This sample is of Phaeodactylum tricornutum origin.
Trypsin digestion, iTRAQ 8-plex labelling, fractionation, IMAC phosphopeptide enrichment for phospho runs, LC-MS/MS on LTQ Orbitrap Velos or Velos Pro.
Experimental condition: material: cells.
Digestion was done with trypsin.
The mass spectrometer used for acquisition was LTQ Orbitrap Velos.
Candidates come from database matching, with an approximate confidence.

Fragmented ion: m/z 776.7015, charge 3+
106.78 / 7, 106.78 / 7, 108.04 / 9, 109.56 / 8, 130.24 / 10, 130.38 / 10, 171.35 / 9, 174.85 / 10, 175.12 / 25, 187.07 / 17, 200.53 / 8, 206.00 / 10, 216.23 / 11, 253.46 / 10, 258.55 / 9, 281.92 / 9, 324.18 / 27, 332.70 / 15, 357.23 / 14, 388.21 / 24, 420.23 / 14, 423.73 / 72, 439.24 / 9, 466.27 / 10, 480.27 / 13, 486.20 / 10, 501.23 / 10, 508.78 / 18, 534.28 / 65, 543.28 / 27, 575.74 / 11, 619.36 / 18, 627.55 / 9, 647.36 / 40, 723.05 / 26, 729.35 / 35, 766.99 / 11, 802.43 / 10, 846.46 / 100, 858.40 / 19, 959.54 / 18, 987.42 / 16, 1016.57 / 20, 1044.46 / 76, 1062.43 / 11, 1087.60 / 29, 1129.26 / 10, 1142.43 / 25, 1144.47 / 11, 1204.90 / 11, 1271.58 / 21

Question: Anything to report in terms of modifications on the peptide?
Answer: Yes. Mods: an iTRAQ 8-plex tag on the N-terminus and phosphorylation on S17.

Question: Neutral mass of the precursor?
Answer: Subtract 1.00728 from the m/z and multiply the result by 3: 2327.083 Da.

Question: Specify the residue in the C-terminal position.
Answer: Arginine (R).

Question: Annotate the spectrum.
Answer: y1 175.12, y10 1142.43, b1 420.23, b2 534.28, b3 647.36, b5 846.46, b6 959.54, b7 1016.57, b8 1087.60, y3-H3PO4 357.23, y5-H3PO4 543.28, y7-H3PO4 729.35, y8-H3PO4 858.40, y9-H3PO4 987.42, y10-H3PO4 1044.46, y13-H3PO4 1271.58, a3 619.36, int. GE 187.07

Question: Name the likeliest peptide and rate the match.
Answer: {"(+304.21)-DNIQAIGAVGEEGEGES(+79.97)IR": "confident"}

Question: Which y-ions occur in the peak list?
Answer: y1 and y10.